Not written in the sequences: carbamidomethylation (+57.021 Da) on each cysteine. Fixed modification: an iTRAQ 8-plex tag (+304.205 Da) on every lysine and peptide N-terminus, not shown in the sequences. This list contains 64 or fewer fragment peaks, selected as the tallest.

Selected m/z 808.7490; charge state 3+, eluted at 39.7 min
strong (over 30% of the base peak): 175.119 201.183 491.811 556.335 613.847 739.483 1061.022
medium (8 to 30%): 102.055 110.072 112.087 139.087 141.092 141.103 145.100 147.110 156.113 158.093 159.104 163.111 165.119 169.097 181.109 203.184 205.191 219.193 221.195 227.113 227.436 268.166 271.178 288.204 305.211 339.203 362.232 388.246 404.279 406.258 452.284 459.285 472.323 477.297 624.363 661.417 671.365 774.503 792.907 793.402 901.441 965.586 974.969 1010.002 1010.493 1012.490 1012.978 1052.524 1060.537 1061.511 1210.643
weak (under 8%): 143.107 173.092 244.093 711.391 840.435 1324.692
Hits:
* TAFSENEDDESRPAVALIR (99%)
Molecular formula: C96[13C]7H166N29[15N]O37; Error: +0.7 ppm; Cleavages seen: 14 of 18; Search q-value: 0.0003; Residues whose order the peaks leave open: N6-E7, S11-R12, P13-V15
Identified fragments: imm. E (102.055); imm. R-NH3 (112.087); int. PA-CO (141.103); y1-NH3 (158.093); int. PA (169.097); y1 (175.119); int. EN (244.093); int. PAV (268.166); y2-NH3 (271.178); y2 (288.204); cleaved tag (305.211); int. PAVA (339.203); b1 (406.258); int. PAVAL (452.284); b2-H2O (459.285); y4 (472.323); b2 (477.297); y9(2+) (491.811); y10(2+) (556.335); y11(2+) (613.847); b3 (624.363); y12(2+) (671.365); b4 (711.391); y7 (739.483); y14(2+) (792.907); y14(2+)+i (793.402); b5 (840.435); y9-NH3 (965.586); y18(2+) (1010.002); b16(2+) (1012.490); y12-NH3 (1324.692)

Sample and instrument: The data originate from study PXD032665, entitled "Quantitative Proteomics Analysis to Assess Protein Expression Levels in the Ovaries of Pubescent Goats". Derived from Capra hircus. Experimental condition: strain: Anhui white goat; material: ovary; itraq mix: prepubertal and pubertal ovaries. Peptides were generated by digestion with trypsin. Data acquired on Q Exactive HF.